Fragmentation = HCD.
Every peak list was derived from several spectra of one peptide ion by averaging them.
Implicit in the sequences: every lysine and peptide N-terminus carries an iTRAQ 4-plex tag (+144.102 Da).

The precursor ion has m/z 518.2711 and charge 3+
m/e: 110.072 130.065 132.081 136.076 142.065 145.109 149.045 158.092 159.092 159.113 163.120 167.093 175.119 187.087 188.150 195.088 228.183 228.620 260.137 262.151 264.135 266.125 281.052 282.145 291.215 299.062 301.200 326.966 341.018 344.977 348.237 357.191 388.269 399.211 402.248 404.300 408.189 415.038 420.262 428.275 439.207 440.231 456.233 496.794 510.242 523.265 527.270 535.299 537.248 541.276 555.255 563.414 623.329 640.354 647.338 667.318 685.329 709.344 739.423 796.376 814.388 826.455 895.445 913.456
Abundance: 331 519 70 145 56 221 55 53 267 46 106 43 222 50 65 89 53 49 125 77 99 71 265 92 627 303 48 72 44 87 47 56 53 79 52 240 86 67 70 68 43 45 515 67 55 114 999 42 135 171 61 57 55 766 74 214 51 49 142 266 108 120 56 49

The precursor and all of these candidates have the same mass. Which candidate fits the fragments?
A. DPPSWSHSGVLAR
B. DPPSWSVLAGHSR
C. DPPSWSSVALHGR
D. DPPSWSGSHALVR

Selected: B, DPPSWSVLAGHSR. Matched b and y ions stand at 8 for A, 16 for B, 8 for C and 8 for D.

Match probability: 99%
Ion assignments:
* 175.119 = y1
* 262.151 = y2
* 399.211 = y3
* 456.233 = y4
* 228.620 = y4++
* 527.270 = y5
* 264.135 = y5++
* 640.354 = y6
* 739.423 = y7
* 826.455 = y8
* 647.338 = y12++
* 260.137 = b1
* 357.191 = b2
* 541.276 = b4
* 814.388 = b6
* 913.456 = b7
* 158.092 = y1-NH3
* 439.207 = y4-NH3
* 510.242 = y5-NH3
* 623.329 = y6-NH3
* 523.265 = b4-H2O
* 709.344 = b5-H2O
* 796.376 = b6-H2O
* 895.445 = b7-H2O
* 167.093 = int GH-CO
* 195.088 = int GH
* 266.125 = int AGH
* 282.145 = int PPS
* 555.255 = int PPSWS
* 110.072 = imm(H)
* 159.092 = imm(W)
* 145.109 = tag ion